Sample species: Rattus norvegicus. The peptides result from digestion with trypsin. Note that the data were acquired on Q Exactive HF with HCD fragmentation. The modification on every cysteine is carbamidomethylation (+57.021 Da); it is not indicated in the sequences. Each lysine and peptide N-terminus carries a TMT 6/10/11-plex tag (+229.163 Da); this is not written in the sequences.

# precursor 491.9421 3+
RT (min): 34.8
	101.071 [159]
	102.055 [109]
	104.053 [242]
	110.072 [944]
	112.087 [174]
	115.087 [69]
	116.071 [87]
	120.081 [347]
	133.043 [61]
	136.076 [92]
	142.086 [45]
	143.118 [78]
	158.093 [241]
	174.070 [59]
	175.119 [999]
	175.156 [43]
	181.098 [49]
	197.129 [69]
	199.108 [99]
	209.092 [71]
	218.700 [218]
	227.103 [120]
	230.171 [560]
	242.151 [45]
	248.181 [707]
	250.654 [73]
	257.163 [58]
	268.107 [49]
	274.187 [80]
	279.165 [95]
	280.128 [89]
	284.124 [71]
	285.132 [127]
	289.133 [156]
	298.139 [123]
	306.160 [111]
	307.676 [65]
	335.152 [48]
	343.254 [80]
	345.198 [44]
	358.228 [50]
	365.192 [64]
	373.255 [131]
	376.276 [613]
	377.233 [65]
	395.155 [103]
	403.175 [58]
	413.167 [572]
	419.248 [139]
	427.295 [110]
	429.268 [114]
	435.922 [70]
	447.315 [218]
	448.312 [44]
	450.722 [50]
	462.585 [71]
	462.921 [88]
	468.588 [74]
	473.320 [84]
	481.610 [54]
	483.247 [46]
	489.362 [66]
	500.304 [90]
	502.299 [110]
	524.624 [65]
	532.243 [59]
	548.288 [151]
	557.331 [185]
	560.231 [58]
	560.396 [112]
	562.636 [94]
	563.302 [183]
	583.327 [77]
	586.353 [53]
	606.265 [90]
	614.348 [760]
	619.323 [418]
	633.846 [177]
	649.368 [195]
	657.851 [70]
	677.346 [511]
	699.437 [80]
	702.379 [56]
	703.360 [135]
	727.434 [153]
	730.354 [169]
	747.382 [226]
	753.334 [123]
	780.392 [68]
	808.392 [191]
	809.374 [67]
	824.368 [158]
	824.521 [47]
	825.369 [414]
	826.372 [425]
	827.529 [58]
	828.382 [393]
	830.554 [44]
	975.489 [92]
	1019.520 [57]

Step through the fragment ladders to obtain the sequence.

Precursor (3+) at m/z 491.9421: neutral mass 1472.804 Da.

For the y series, read from the C-terminus and start from water plus a proton (19.018):
y1 175.119: +156.101 = R
y2 306.160: +131.041 = M
y3 419.248: +113.088 = L/I
y4 548.288: +129.040 = E
y5 619.323: +71.035 = A
y6 747.382: +128.059 = Q
Gap from the last y ion to MH+: 726.43 = an open gap

From the N-terminus, the b series, with one proton (1.007) as its origin:
b1 358.228: +357.221 = Q with the terminal +229.16
b2 429.268: +71.040 = A
b3 500.304: +71.036 = A
b4 557.331: +57.027 = G
b5 614.348: +57.017 = G
b6 727.434: +113.086 = L/I

matched_peptide = QAAGGLQAELMR; calculated_mass = 1472.797 Da. Note that the steps do not separate L from I.

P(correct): 99%
Fragment matches: 101.071 (imm. Q), 102.055 (imm. E), 104.053 (imm. M), 112.087 (imm. R-17), 158.093 (y1-17), 175.119 (y1), 230.171 (cleaved tag), 289.133 (y2-17), 306.160 (y2), 358.228 (b1), 365.192 (y6-18^2), 419.248 (y3), 429.268 (b2), 500.304 (b3), 548.288 (y4), 557.331 (b4), 586.353 (a5), 614.348 (b5), 619.323 (y5), 699.437 (a6), 727.434 (b6), 730.354 (y6-17), 747.382 (y6)